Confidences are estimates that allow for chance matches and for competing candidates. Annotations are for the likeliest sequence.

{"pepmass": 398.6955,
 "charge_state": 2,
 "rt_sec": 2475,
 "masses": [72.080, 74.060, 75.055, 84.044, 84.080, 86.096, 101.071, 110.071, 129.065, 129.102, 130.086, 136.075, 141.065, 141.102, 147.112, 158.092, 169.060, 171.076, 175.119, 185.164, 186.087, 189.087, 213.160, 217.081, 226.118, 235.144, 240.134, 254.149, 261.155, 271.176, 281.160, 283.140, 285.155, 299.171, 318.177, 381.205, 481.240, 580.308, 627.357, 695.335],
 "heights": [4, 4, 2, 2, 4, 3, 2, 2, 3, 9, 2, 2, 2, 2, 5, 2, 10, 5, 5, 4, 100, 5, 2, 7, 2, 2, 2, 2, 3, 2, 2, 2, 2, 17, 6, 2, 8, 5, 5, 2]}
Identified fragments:
147.112 → y(1)
261.155 → y(2)
318.177 → y(3)
481.240 → y(4)
580.308 → y(5)
695.335 → y(6)
217.081 → b(2)
129.102 → y(1)-H2O
130.086 → y(1)-NH3
74.060 → a(1)
189.087 → a(2)
72.080 → imm V
84.080 → imm K-NH3
136.075 → imm Y
ID: TDVYGNK [confident, 99%]
Molecular formula: C34H53N9O13 | Precursor mass error: +0.2 ppm | Matched intensity: 27% | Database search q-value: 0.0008 | Neutral mass: 795.376 Da | Cleavage: one end was not made by the enzyme | Order not shown by the fragments: none

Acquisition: The sample: organism: Saccharomyces cerevisiae. The proteins had been digested by trypsin. Fragmentation = HCD.